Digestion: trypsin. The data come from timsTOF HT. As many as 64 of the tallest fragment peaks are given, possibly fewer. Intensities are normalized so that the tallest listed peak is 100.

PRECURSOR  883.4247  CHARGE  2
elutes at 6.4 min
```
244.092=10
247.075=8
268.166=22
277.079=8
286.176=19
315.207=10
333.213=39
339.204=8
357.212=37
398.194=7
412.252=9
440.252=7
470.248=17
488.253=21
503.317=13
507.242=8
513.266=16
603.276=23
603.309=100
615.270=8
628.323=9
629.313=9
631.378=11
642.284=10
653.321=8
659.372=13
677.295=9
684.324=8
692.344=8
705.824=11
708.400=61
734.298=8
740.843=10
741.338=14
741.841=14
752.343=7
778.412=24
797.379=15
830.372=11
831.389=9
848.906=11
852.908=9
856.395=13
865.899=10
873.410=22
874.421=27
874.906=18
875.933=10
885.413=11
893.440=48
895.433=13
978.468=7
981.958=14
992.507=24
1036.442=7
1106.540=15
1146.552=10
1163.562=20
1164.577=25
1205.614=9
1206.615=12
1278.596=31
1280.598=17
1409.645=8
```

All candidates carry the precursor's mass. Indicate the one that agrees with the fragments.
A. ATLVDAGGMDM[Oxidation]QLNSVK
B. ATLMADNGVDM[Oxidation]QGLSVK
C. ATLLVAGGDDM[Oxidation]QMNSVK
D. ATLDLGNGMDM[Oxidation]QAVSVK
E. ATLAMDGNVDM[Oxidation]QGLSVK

Answer: E

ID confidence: 99%
Annotation: 247.075 = int. MD | 268.166 = b3-H2O | 286.176 = b3 | 315.207 = y3-H2O | 333.213 = y3 | 339.204 = b4-H2O | 357.212 = b4 | 470.248 = b5-H2O | 488.253 = b5 | 503.317 = y5 | 603.276 = b6 | 631.378 = y6 | 642.284 = b7-H2O | 740.843 = y14++ | 741.338 = y14++ 13C | 741.841 = y14++ 13C2 | 778.412 = y7 | 797.379 = y15++ | 856.395 = b9-NH3 | 873.410 = b9 | 874.421 = precursor-H2O++ | 874.906 = precursor-NH3++ | 893.440 = y8 | 992.507 = y9 | 1106.540 = y10 | 1146.552 = y11-NH3 | 1163.562 = y11 | 1278.596 = y12 | 1409.645 = y13